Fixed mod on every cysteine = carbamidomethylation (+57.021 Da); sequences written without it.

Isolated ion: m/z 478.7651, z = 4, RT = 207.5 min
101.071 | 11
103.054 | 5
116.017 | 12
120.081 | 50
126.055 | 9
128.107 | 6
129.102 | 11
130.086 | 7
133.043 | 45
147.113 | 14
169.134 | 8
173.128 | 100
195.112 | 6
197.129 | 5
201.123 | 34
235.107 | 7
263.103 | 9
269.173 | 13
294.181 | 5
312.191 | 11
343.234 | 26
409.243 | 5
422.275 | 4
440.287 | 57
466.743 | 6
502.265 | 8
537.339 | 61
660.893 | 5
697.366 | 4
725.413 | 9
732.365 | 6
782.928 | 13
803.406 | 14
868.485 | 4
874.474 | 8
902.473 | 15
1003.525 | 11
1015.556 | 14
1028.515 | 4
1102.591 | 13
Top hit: TVFDEAIRAVLCPPPVK
Estimated confidence: secure, 99%
Alternative assignments: nothing close
Monoisotopic mass: 1911.0288 Da
Matched intensity: 82%
Neutral mass: 1911.031 Da
Order not shown by the fragments: T1-V2, A6-R8, P15-V16
Peaks accounted for: imm(F) = 120.081, y1-H2O = 129.102, y1-NH3 = 130.086, imm(C(cam)) = 133.043, y1 = 147.113, internal PV-CO = 169.134, a2 = 173.128, internal PP = 195.112, internal PV = 197.129, b2 = 201.123, internal FD-CO = 235.107, internal FD = 263.103, y5++ = 269.173, internal PPV = 294.181, y3 = 343.234, y4-H2O = 422.275, y4 = 440.287, b8++ = 466.743, b9++ = 502.265, y5 = 537.339, y12++ = 660.893, y6 = 697.366, y13++ = 725.413, y14++ = 782.928, b16-H2O++ = 874.474, b9 = 1003.525, b10 = 1102.591

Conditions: The sample originates from Homo sapiens. The sample: method: Q Exactive, LC-MS/MS. The digest was prepared with trypsin. The technique used to fragment the peptides was HCD.